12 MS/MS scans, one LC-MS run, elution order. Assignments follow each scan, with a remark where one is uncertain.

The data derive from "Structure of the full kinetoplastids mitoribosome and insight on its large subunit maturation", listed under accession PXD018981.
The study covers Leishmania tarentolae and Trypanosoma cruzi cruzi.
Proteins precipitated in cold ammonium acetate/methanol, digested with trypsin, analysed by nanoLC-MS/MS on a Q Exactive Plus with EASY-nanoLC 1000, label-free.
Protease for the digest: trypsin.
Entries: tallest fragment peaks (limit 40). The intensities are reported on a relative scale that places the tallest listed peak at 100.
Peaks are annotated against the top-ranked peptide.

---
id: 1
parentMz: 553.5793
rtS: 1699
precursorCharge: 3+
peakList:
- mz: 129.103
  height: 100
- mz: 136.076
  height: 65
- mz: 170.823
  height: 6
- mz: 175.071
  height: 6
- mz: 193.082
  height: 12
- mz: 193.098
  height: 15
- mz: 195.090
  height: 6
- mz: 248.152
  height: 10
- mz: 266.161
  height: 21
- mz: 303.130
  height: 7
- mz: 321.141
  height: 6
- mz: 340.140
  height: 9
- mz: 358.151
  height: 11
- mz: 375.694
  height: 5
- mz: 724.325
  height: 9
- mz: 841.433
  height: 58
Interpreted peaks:
mz,ion
193.082,y2+ +SS
321.141,y3+ +Q
724.325,y7+
358.151,b3+ +GYH
175.071,y2-H2O+
303.130,y3-H2O+
340.140,b3-H2O+
193.098,a2+
136.076,imm(Y)
Hits:
#1 GYHGKNDYSGMKQSS | probable
Share of listed intensity explained: 41%

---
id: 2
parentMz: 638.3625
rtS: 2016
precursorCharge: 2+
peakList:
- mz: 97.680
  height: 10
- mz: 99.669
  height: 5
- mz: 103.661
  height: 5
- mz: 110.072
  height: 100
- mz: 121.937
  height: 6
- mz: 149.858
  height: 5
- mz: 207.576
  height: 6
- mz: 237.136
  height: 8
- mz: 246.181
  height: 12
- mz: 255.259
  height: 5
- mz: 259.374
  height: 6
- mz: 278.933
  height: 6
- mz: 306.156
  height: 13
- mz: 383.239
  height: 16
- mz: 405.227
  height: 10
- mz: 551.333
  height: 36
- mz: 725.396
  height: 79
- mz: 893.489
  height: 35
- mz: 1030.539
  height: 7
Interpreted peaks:
mz,ion
246.181,y2+ +VK
383.239,y3+ +H
551.333,y5+ +PA
725.396,b7+
893.489,b9+ +PA
1030.539,b10+ +H
237.136,b2-NH3+
306.156,internal PAH
405.227,internal PAHV
110.072,imm(H)
Hits:
#1 RPLATADPAHVK | probable
Share of listed intensity explained: 85%

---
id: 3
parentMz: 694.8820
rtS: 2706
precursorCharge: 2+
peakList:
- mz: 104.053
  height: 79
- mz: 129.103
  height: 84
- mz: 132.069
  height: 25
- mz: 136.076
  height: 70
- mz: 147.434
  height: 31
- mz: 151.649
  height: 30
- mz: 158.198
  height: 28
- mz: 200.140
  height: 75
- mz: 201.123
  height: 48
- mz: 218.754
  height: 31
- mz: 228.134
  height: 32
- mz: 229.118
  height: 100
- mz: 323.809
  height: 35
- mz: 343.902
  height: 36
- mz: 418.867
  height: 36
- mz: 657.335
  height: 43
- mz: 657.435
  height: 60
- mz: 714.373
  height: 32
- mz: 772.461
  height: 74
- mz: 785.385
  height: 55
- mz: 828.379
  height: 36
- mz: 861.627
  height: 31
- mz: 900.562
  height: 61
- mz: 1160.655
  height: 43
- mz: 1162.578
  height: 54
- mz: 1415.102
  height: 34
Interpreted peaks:
mz,ion
657.435,y6+
772.461,y7+ +D
900.562,y8+ +K
1160.655,y10+ +ME
229.118,b2+ +EV
129.103,y1-H2O+
201.123,a2+
104.053,imm(M)
Hits:
#1 EVMEKDAALVRK | probable
Share of listed intensity explained: 44%

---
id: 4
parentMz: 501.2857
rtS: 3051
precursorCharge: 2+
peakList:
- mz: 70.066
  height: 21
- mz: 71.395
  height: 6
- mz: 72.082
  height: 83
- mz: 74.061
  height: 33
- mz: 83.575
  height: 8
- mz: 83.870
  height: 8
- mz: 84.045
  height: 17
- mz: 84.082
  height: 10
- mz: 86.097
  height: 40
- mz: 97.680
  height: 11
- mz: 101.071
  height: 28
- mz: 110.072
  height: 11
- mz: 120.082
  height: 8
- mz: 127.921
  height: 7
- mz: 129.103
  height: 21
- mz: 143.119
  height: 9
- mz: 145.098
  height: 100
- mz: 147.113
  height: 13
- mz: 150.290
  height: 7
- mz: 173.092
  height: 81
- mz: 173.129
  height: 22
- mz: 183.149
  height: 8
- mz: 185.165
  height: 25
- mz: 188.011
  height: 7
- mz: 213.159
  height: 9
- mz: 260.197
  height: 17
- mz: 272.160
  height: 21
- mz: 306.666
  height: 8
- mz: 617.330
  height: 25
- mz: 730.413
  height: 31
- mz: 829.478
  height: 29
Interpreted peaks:
mz,ion
147.113,y1+ +K
260.197,y2+ +L
617.330,y5+ +QND
730.413,y6+ +I
829.478,y7+ +V
173.092,b2+ +TA
272.160,b3+ +V
129.103,y1-H2O+
74.061,a1+
145.098,a2+
185.165,internal VI-CO
213.159,internal VI
72.082,imm(V)
84.045,imm(Q-NH3)
84.082,imm(K-NH3)
86.097,imm(L/I)
101.071,imm(Q)
Hits:
#1 TAVIQNDLK | confident
Share of listed intensity explained: 81%

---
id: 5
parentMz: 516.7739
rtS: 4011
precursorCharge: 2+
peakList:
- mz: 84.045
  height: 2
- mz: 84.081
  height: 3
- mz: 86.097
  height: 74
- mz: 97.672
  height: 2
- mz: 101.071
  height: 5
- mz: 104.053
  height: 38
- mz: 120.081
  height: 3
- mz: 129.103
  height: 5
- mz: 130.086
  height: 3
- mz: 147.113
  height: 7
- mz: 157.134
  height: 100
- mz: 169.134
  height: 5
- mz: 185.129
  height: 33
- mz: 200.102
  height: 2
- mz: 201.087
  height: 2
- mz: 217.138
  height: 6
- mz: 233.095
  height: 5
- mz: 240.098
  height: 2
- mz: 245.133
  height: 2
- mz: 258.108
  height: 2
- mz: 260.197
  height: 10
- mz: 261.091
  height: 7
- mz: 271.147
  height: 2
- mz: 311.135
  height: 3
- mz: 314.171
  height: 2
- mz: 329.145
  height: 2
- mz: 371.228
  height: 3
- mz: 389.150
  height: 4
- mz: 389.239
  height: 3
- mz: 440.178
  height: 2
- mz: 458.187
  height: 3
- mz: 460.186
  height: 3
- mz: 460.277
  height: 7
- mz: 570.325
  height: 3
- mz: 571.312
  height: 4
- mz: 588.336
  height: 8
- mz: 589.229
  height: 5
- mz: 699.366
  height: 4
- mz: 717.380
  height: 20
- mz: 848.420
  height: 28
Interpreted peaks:
mz,ion
147.113,y1+ +K
260.197,y2+ +L
389.239,y3+ +E
460.277,y4+ +A
588.336,y5+ +Q
717.380,y6+ +E
848.420,y7+ +M
185.129,b2+ +AL
129.103,y1-H2O+
130.086,y1-NH3+
371.228,y3-H2O+
570.325,y5-H2O+
571.312,y5-NH3+
699.366,y6-H2O+
157.134,a2+
200.102,internal QA
201.087,internal AE
217.138,internal LM-CO
233.095,internal ME-CO
240.098,internal EQ-H2O
245.133,internal LM
258.108,internal EQ
261.091,internal ME
311.135,internal EQA-H2O
314.171,internal AEL
329.145,internal EQA
389.150,internal MEQ
458.187,internal EQAE
460.186,internal MEQA
84.045,imm(E-H2O)
84.081,imm(K-NH3)
86.097,imm(L/I)
101.071,imm(Q)
104.053,imm(M)
Hits:
#1 ALMEQAELK | confident
Share of listed intensity explained: 96%

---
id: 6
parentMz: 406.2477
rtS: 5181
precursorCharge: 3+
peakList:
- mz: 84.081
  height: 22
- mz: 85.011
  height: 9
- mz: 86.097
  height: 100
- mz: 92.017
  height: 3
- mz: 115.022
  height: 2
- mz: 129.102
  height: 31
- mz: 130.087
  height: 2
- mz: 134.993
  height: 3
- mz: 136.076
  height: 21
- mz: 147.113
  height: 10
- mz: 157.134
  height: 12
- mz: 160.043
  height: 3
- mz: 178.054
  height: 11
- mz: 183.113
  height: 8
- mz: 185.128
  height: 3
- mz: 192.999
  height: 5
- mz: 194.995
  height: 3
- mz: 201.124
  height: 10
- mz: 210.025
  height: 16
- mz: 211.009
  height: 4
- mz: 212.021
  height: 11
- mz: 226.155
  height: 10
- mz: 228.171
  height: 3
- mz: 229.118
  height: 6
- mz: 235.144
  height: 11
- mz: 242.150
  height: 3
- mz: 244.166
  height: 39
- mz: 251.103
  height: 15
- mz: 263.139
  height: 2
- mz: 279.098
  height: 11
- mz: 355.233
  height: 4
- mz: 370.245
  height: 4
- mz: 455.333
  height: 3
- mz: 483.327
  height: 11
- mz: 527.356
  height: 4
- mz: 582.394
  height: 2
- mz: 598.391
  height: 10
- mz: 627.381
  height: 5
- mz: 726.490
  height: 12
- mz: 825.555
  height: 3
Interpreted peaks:
mz,ion
147.113,y1+ +K
244.166,y2+ +P
527.356,y5+ +GLL
598.391,y6+ +A
726.490,y7+ +K
825.555,y8+ +V
229.118,b2+ +LD
129.102,y1-H2O+
130.087,y1-NH3+
226.155,y2-H2O+
355.233,y7-NH3++
201.124,a2+
228.171,internal VK
235.144,internal YV-CO
242.150,internal AGL
251.103,internal DY-CO
263.139,internal YV
279.098,internal DY
370.245,internal KAGL
84.081,imm(K-NH3)
86.097,imm(L/I)
136.076,imm(Y)
Hits:
#1 LDYVKAGLLPK | confident
Share of listed intensity explained: 75%

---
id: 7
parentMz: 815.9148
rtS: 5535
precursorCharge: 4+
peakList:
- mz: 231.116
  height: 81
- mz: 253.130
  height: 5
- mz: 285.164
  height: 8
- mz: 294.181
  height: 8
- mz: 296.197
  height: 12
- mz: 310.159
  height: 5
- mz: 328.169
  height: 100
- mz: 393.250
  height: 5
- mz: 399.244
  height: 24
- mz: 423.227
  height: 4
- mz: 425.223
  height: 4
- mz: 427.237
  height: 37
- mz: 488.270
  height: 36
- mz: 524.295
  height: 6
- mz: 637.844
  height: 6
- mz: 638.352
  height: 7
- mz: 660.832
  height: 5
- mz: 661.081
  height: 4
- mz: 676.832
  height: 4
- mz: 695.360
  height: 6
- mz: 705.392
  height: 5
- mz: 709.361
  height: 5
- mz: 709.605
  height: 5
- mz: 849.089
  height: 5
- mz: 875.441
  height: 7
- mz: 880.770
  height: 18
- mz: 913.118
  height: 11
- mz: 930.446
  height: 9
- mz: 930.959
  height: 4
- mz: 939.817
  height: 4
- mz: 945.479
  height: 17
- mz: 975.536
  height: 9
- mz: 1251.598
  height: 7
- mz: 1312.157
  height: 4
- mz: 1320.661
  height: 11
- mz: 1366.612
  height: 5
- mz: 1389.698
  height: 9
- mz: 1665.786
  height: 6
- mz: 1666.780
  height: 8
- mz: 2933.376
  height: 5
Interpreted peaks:
mz,ion
705.392,y7+
975.536,y9+ +NR
488.270,y9++
637.844,y12++ +LAD
1389.698,y13+ +D
695.360,y13++
1320.661,y25++
880.770,y25+++
913.118,y26+++ +P
945.479,y27+++ +P
231.116,b2+ +VM
328.169,b3+ +P
427.237,b4+ +V
524.295,b5+ +P
1312.157,y25-NH3++
310.159,b3-H2O+
399.244,a4+
294.181,internal PVP
425.223,internal MPVP
638.352,y12++ isotope
Hits:
#1 VMPVPPPPPATTASEQRDDLADNRGLSATTR | probable
Share of listed intensity explained: 78%

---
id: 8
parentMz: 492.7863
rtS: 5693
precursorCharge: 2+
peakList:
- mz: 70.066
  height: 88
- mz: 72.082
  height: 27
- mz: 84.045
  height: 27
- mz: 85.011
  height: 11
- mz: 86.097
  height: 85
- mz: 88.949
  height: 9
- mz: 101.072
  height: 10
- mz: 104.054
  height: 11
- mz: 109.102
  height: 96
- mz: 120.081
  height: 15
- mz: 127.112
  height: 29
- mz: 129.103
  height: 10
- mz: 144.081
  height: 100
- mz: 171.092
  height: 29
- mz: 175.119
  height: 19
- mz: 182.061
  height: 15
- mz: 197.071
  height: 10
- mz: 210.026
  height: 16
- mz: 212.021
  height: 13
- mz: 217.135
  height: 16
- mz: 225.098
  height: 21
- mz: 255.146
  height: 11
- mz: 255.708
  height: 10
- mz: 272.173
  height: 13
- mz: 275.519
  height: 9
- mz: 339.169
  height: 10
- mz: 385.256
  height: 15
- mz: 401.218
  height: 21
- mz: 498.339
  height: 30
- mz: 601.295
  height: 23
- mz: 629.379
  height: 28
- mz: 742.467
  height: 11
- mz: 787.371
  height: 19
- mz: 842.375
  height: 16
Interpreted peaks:
mz,ion
175.119,y1+ +R
272.173,y2+ +P
385.256,y3+ +L
498.339,y4+ +L
629.379,y5+ +M
742.467,y6+ +L
255.146,y2-NH3+
225.098,b2-H2O+
339.169,b3-NH3+
101.072,a1+
70.066,imm(P)
84.045,imm(Q-NH3)
86.097,imm(L/I)
104.054,imm(M)
Hits:
#1 QNLMLLPR | confident
Share of listed intensity explained: 43%

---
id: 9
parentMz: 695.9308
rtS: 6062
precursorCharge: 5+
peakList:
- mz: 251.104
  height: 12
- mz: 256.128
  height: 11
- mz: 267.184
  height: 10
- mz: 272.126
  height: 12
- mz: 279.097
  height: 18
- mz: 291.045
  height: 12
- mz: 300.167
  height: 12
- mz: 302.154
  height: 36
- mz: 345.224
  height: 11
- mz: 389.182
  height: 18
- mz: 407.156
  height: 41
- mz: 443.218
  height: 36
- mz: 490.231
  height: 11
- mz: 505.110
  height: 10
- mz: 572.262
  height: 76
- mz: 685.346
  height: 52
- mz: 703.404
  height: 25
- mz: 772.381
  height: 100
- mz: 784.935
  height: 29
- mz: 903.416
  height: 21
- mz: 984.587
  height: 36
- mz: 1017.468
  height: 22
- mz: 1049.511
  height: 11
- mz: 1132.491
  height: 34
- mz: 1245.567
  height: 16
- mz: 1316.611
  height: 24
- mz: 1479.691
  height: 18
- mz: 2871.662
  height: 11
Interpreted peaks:
mz,ion
443.218,y3+ +MHR
572.262,y4+ +E
685.346,y5+ +I
772.381,y6+ +S
903.416,y7+ +M
1017.468,y8+ +N
1132.491,y9+ +D
1245.567,y10+ +L
1316.611,y11+ +A
1479.691,y12+ +Y
302.154,b3+ +AMV
389.182,b4+ +S
Hits:
#1 AMVSSGGGGVTSEHKQQNQLYALDNMSIEMHR | probable
Share of listed intensity explained: 62%

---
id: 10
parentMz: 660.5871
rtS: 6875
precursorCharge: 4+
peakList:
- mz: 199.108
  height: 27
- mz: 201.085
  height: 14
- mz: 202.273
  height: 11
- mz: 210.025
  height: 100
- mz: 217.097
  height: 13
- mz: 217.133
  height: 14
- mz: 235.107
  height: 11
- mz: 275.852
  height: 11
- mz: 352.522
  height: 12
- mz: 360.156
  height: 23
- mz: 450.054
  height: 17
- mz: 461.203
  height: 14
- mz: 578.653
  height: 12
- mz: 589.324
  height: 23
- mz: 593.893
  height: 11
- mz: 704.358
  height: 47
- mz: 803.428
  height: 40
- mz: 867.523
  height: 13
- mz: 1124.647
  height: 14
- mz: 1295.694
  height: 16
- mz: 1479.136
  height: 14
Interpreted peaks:
mz,ion
589.324,y5+
704.358,y6+ +D
803.428,y7+ +V
199.108,b2+ +TP
461.203,b4+ +FD
360.156,internal PFD
Hits:
#1 TPFDPSKLHLNDDEVKVDAETLR | possible

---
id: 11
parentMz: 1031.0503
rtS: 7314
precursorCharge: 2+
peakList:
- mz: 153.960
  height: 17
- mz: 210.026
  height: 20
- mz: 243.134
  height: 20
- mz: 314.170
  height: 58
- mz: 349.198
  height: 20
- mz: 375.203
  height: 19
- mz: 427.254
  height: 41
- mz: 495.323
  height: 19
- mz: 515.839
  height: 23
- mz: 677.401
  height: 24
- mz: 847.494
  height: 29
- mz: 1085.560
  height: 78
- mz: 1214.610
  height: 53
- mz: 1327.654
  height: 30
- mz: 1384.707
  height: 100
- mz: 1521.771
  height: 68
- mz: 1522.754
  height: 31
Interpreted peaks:
mz,ion
375.203,y3+ +AER
1085.560,y10+
1214.610,y11+ +E
1384.707,y13+ +GL
1521.771,y14+ +H
243.134,b2+ +EL
314.170,b3+ +A
427.254,b4+ +L
677.401,b6+ +LH
847.494,b8+ +GL
Hits:
#1 ELALLHGLEPVANETVAER | probable
Share of listed intensity explained: 75%

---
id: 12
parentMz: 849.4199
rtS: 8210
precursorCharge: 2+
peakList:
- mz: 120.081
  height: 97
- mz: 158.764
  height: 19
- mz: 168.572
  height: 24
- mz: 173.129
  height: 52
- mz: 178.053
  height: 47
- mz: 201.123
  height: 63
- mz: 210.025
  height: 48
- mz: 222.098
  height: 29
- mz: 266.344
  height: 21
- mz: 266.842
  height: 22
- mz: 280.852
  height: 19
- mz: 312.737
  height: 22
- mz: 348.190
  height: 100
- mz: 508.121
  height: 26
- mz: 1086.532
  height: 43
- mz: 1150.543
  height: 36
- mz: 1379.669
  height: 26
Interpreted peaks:
mz,ion
1150.543,y9+
201.123,b2+ +SL
348.190,b3+ +F
1086.532,y9-CH4SO+
173.129,a2+
120.081,imm(F)
Hits:
#1 SLFVTPMDM[Oxidation]WLDVK | possible
#2 SLFVTPM[Oxidation]DMWLDVK | unlikely
The site of the modification is ambiguous.